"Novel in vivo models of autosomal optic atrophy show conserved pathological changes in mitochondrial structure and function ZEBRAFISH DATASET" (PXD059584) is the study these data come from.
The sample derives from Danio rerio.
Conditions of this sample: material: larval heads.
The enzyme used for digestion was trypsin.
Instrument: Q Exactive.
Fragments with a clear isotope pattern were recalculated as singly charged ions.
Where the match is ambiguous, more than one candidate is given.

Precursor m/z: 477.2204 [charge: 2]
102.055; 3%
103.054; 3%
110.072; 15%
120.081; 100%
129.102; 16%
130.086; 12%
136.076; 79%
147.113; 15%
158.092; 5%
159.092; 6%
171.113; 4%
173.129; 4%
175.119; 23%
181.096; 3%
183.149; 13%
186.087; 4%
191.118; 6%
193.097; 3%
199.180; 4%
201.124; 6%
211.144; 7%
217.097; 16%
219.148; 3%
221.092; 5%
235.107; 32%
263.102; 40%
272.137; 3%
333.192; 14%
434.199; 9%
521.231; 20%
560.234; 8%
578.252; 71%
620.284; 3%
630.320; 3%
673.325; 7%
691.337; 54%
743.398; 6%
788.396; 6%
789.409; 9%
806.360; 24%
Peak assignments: 175.119 [y1 +R], 434.199 [y4 +GSD], 521.231 [y5 +S], 578.252 [y6 +G], 691.337 [y7 +L], 806.360 [y8 +D], 263.102 [b2 +FD], 158.092 [y1-NH3], 272.137 [y2-H2O], 673.325 [y7-H2O], 235.107 [a2], 171.113 [LG internal], 120.081 [immonium F]
Possible identities:
- FDLGSGSDR (0.99)
Molecular formula: C39H60N12O16
Precursor mass error: +1.3 ppm
Explained intensity: 59%
Backbone bonds with an ion: 6 of 8
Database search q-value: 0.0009
Source protein: Tenascin N (tnn, F1QSR3)
Residues: 888-896
Precursor neutral mass: 952.426 Da